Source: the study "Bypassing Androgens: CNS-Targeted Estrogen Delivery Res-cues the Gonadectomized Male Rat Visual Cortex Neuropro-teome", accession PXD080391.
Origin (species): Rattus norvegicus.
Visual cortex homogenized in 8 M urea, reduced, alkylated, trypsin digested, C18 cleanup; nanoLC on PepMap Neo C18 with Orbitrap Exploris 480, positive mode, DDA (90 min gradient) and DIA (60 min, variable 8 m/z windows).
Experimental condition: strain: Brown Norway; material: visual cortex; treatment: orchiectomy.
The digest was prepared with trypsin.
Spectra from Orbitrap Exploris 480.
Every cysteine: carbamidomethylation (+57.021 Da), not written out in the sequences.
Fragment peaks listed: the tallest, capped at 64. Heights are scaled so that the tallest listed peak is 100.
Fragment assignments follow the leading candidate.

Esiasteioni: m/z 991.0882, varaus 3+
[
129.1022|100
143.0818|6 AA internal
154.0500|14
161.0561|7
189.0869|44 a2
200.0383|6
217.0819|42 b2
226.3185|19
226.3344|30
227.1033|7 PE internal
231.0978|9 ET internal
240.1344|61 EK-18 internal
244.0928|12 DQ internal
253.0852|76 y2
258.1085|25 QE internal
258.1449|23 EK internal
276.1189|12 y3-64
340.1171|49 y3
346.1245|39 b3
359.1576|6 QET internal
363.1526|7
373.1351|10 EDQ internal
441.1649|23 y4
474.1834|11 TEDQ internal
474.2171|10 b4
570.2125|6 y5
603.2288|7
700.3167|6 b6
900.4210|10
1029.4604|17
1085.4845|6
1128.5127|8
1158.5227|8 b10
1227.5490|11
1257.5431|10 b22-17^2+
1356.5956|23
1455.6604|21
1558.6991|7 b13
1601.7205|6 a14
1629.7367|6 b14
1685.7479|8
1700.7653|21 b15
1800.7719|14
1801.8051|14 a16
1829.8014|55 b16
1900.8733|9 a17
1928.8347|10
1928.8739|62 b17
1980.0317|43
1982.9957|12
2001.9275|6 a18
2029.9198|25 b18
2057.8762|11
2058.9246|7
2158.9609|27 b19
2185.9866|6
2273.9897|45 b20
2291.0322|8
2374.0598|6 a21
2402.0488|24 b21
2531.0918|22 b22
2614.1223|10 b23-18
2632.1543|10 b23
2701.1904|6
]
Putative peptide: SEEKPETVEEEDRAAEVTEDQETSM[+15.9949]S
Estimated confidence: secure, 99%
Next best: none
Molecular formula: C117H187N31O57S; Precursor mass error: +0.7 ppm; Cleavages seen: 17 of 25; From protein: Caytaxin (Atcay, Q1M168); Species: Rattus norvegicus; Precursor neutral mass: 2970.243 Da